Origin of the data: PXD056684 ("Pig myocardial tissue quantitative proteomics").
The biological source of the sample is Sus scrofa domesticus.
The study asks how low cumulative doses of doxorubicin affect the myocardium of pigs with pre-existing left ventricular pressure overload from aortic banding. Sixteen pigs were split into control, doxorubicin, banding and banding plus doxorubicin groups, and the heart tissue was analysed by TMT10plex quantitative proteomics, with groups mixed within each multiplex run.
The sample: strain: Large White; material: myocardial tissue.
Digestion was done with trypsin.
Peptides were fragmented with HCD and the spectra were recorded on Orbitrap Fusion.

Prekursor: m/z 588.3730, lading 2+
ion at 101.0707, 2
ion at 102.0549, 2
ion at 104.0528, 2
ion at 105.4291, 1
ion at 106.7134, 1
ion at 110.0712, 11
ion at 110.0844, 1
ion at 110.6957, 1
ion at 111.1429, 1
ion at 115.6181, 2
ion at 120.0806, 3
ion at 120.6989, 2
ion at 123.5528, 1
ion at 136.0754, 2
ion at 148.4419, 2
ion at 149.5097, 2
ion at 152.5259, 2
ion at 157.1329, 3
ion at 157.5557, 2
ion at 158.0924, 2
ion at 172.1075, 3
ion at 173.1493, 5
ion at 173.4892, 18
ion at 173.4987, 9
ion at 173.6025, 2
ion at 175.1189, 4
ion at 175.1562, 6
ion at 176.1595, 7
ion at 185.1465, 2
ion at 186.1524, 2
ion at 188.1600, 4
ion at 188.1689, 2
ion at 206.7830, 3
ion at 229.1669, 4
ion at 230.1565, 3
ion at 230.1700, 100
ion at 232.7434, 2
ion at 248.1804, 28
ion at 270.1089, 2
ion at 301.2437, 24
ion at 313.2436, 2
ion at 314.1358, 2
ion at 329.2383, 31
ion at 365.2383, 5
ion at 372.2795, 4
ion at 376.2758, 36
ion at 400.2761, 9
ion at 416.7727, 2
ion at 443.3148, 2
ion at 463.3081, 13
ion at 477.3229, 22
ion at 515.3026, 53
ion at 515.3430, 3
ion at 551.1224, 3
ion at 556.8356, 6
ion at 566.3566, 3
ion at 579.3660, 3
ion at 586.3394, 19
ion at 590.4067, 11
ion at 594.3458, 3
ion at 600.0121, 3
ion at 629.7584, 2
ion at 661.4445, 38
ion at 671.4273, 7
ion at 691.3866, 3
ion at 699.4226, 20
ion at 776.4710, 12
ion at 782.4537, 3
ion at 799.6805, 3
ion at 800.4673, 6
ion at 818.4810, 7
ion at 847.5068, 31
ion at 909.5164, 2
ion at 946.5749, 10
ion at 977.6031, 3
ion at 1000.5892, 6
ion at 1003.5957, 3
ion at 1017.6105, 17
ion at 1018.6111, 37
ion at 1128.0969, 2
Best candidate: (+229.16)-VADALTK(+229.16)
Probability correct: 0.99
Runners-up: none
Mods: a TMT 6/10/11-plex tag on the N-terminus and a TMT 6/10/11-plex tag on K7
Mass error: -1.1 ppm
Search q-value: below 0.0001
Identified fragments:
| m/z | ion |
|---|---|
| 230.1700 | intact tag |
| 301.2437 | a_1 |
| 329.2383 | b_1 |
| 372.2795 | a_2 |
| 376.2758 | y_1 |
| 400.2761 | b_2 |
| 477.3229 | y_2 |
| 515.3026 | b_3 |
| 579.3660 | p-H2O²⁺ |
| 586.3394 | b_4 |
| 590.4067 | y_3 |
| 661.4445 | y_4 |
| 671.4273 | a_5 |
| 699.4226 | b_5 |
| 776.4710 | y_5 |
| 782.4537 | b_6-H2O |
| 800.4673 | b_6 |
| 847.5068 | y_6 |